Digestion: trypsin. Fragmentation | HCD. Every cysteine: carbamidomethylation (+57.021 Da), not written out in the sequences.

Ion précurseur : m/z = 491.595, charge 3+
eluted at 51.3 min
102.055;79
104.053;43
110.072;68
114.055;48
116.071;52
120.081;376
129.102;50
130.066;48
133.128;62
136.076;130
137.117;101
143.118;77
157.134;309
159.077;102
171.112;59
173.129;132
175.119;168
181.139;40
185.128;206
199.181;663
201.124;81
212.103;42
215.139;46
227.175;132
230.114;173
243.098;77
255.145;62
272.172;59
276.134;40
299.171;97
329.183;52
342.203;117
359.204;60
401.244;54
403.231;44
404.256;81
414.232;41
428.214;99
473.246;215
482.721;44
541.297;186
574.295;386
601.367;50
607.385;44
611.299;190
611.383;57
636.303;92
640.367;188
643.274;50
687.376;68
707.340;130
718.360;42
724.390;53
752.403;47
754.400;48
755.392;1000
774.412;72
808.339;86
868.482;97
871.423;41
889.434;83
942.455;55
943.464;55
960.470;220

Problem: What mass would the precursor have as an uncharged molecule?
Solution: In daltons, 1471.763, from (m/z − 1.00728) × 3.

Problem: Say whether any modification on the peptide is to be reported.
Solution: No reportable modification.

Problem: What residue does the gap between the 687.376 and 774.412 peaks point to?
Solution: Subtraction gives 87.036, which matches the residue mass of serine (S) (87.032).

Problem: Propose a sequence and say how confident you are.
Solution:
#1 ALSAAVADSLTNSPR, probability 99%

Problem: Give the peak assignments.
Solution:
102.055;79 [n/a]
104.053;43 [n/a]
110.072;68 [n/a]
114.055;48 [n/a]
116.071;52 [n/a]
120.081;376 [n/a]
129.102;50 [n/a]
130.066;48 [n/a]
133.128;62 [n/a]
136.076;130 [n/a]
137.117;101 [n/a]
143.118;77 [n/a]
157.134;309 [a2]
159.077;102 [n/a]
171.112;59 [n/a]
173.129;132 [n/a]
175.119;168 [y1]
181.139;40 [n/a]
185.128;206 [b2]
199.181;663 [n/a]
201.124;81 [n/a]
212.103;42 [int. SAA-H2O]
215.139;46 [n/a]
227.175;132 [n/a]
230.114;173 [int. SAA]
243.098;77 [n/a]
255.145;62 [y2-NH3]
272.172;59 [y2]
276.134;40 [n/a]
299.171;97 [n/a]
329.183;52 [int. LTN]
342.203;117 [n/a]
359.204;60 [y3]
401.244;54 [n/a]
403.231;44 [n/a]
404.256;81 [n/a]
414.232;41 [b5]
428.214;99 [n/a]
473.246;215 [y4]
482.721;44 [n/a]
541.297;186 [n/a]
574.295;386 [y5]
601.367;50 [n/a]
607.385;44 [n/a]
611.299;190 [n/a]
611.383;57 [n/a]
636.303;92 [n/a]
640.367;188 [n/a]
643.274;50 [n/a]
687.376;68 [y6]
707.340;130 [n/a]
718.360;42 [n/a]
724.390;53 [n/a]
752.403;47 [n/a]
754.400;48 [n/a]
755.392;1000 [n/a]
774.412;72 [y7]
808.339;86 [n/a]
868.482;97 [n/a]
871.423;41 [y8-H2O]
889.434;83 [y8]
942.455;55 [y9-H2O]
943.464;55 [y9-H2O+i]
960.470;220 [y9]

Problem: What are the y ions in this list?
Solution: y1, y2, y3, y4, y5, y6, y7, y8 and y9.